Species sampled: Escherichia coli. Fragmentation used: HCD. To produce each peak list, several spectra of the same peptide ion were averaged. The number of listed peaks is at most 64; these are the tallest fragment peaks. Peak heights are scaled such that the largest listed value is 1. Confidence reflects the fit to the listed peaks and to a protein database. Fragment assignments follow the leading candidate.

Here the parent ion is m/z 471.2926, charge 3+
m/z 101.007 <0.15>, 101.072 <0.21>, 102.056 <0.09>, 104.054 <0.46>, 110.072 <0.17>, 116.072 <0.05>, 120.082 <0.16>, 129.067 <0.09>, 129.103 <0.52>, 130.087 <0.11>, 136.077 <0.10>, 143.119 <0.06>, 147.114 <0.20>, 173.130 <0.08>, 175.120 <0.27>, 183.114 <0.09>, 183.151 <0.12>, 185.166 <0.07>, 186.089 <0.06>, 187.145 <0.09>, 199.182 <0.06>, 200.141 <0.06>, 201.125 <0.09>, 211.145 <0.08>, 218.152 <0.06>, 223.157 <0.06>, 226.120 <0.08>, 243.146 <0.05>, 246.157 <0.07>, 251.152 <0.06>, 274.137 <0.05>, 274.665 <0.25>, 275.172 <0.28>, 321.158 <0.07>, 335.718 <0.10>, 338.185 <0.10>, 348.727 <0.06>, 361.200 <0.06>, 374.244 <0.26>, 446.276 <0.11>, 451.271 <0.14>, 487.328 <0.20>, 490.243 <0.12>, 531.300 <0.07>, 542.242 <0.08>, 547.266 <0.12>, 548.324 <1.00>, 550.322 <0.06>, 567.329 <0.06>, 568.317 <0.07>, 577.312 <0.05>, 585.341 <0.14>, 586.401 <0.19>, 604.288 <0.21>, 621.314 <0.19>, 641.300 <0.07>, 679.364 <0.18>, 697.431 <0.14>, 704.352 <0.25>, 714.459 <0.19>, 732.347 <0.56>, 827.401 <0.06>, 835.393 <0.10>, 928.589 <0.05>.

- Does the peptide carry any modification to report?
  Negative.

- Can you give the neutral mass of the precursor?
  (m/z − 1.00728) × 3 = 1410.856 Da.

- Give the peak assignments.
  imm. Q 101.072
y1-H2O 129.103
y1-NH3 130.087
y1 147.114
a2 200.141
y2-NH3 201.125
y2 218.152
y3 275.172
y4 374.244
y5 487.328
b5-H2O 567.329
b5-NH3 568.317
b5 585.341
y6 586.401
y7-NH3 697.431
y7 714.459
y9 928.589

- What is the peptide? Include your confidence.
  LNKQTIQVIVGAK 99%

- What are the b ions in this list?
  b5.

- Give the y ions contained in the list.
  y1, y2, y3, y4, y5, y6, y7 and y9.

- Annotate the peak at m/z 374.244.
  What appears at m/z 374.244 is y4, namely the last 4 residues (VGAK), charge 1+.